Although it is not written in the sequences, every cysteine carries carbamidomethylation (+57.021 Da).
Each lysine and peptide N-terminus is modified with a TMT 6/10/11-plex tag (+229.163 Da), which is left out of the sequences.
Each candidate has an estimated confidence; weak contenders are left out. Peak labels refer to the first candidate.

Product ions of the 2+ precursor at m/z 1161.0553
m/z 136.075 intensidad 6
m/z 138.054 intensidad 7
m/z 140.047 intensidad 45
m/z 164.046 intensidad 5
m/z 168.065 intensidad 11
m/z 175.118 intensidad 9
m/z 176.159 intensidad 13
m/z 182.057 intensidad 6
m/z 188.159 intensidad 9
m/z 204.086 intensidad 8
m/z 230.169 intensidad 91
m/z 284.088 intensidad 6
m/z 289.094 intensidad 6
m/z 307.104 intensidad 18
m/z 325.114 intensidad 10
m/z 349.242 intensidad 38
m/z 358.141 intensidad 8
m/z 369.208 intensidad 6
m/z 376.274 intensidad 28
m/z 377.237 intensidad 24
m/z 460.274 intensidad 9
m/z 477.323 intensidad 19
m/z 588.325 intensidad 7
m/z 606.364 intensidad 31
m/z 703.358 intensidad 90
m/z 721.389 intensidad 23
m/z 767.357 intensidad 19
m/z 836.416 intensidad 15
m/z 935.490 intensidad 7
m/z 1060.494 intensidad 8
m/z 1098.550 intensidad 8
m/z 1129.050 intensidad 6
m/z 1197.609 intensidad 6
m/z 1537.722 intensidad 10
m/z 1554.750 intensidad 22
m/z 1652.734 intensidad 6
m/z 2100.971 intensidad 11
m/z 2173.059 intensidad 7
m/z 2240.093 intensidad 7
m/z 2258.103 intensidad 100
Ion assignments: 136.08 imm Y | 230.17 tag ion | 349.24 a1 | 358.14 internal-PME | 376.27 y1 | 377.24 b1 | 460.27 b2-CH4SO | 477.32 y2 | 606.36 y3 | 703.36 b4-CH4SO | 721.39 y4 | 767.36 b4 | 836.42 y5 | 935.49 y6 | 1060.49 b7-CH4SO | 1098.55 y7 | 1129.05 precursor-CH4SO^2 | 1197.61 y8 | 1537.72 y11-NH3 | 1554.75 y11
Interpretation: FM(+15.99)QDPMEVYVDDETK [99%]
Modifications: oxidation on M2 | Chemical formula: C96[13C]8H159N19[15N]2O34S2 | Calculated mass: 2320.1009 Da | Share of listed intensity explained: 61% | Bond coverage: 10 of 14 | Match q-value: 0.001 | Protein: RNA helicase (NEMVEDRAFT_v1g236766, A7RYW1) | Position in protein: 244-258 | Residues whose order the peaks leave open: M2-D4, P5-E7

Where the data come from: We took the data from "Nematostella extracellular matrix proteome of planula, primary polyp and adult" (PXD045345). Species of origin: Nematostella vectensis. Digestion: trypsin. MS instrument: Q Exactive.